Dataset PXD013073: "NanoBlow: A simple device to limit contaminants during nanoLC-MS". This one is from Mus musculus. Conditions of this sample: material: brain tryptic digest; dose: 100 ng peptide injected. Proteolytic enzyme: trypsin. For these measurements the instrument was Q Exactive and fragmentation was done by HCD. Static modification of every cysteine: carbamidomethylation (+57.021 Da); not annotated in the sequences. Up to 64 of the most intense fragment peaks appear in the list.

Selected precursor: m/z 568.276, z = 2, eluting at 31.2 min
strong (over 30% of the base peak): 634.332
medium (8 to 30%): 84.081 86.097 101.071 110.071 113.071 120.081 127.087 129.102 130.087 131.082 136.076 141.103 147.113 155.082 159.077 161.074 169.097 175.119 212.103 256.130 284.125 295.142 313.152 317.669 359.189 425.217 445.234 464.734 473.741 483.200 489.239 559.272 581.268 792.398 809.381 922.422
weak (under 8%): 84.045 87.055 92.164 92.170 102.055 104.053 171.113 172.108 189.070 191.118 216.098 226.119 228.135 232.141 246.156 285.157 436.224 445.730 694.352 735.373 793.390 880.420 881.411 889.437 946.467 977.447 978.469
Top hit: SAPADLGYEGR (high, 99%)
Mods: none
Calculated mass: 1134.5306 Da
Matched intensity: 26%
Backbone bonds with an ion: 7 of 10
Source protein: Protein phosphatase 1E (Ppm1e, Q80TL0)
Protein positions: 532-542
Specificity: one end was not made by the enzyme
Peak annotations: imm(E-H2O) 84.045; imm(L/I) 86.097; imm(E) 102.055; a2 131.082; imm(Y) 136.076; b2 159.077; y1 175.119; a3 228.135; y2 232.141; b3 256.130; int(PAD) 284.125; y9²⁺ 489.239; parent-H2O²⁺ 559.272; y5 581.268; y6 694.352; y7 809.381; y8 880.420